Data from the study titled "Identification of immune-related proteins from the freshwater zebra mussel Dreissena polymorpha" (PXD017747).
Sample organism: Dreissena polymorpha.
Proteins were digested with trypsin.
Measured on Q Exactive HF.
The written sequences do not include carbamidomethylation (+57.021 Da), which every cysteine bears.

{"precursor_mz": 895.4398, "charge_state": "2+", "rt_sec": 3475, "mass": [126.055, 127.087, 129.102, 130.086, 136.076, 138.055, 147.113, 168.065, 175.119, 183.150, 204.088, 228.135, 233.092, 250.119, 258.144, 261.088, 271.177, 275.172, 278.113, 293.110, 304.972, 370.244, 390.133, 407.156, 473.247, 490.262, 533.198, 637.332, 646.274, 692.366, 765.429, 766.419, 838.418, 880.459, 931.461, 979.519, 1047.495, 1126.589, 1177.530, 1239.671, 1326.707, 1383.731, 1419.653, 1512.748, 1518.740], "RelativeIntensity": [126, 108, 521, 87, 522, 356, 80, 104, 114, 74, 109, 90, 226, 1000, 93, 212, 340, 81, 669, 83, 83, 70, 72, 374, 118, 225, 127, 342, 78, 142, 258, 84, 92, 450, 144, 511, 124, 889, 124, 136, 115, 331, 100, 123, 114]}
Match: NYEGSIFVDKFNTGAK
Confidence: high, 99%
Other contenders: none close
Modified residues: none
Mass error: -1.8 ppm
Bond coverage: 13 of 15
Taxon: Dreissena polymorpha
Precursor neutral mass: 1788.865 Da
Order taken from the database: N12-T13, G14-A15
Peak annotations: y1-18 129.102; y1-17 130.086; imm. Y 136.076; y1 147.113; a2 250.119; y3-17 258.144; b2-17 261.088; y3 275.172; b2 278.113; b3-17 390.133; b3 407.156; y5 490.262; b5-18 533.198; y6 637.332; y13^2 692.366; y7 765.429; y15^2 838.418; y8 880.459; y9 979.519; y10 1126.589; y11 1239.671; y12 1326.707; y13 1383.731